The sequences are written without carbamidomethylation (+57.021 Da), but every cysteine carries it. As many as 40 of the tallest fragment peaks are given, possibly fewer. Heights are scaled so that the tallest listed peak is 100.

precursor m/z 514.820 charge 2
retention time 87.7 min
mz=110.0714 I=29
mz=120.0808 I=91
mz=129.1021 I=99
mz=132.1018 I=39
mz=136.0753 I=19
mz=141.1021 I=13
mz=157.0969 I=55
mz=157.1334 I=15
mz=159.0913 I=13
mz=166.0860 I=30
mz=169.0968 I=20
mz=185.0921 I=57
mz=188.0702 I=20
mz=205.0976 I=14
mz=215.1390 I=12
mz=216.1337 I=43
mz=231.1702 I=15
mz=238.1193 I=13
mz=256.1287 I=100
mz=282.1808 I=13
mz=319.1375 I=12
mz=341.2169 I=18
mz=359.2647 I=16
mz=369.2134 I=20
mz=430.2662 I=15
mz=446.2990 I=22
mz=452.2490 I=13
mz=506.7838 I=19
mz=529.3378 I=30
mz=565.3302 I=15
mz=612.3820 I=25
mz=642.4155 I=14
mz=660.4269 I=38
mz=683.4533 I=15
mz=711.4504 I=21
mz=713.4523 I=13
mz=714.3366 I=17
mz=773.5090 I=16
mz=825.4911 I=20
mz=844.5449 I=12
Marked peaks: b3 256.13, b2 185.09, a2 157.10, SK internal 216.13, y1 132.10, y6 660.43, y4 446.30, b4 369.21, PA internal 169.10, a4 341.22, y7 773.51, y3 359.26, y2 231.17, TISK internal 430.27, b6-H2O 565.33, y6-H2O 642.42, b3-H2O 238.12, PA-CO internal 141.10, b5-H2O 452.25, PAL internal 282.18, y8 844.54, LT internal 215.14
ID: SPALTISKVL (confidence 99%)
PTMs: none | Elemental formula: C47H85N11O14 | Share of listed intensity explained: 54% | Bond coverage: 7 of 9 | Measured neutral mass: 1027.625 Da | Residues whose order the peaks leave open: S1-P2, T5-I6

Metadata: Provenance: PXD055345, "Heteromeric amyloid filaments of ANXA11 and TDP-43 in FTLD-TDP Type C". The sample material stems from Homo sapiens. Recorded for this sample: material: prefrontal cortex, sarkosyl-insoluble filament extract; clinical group: FTLD-TDP type C; extract: sarkosyl-insoluble, chymotrypsin digest; fraction: 1. Enzyme used for proteolysis: chymotrypsin. Run on Q Exactive Plus, fragmented with HCD.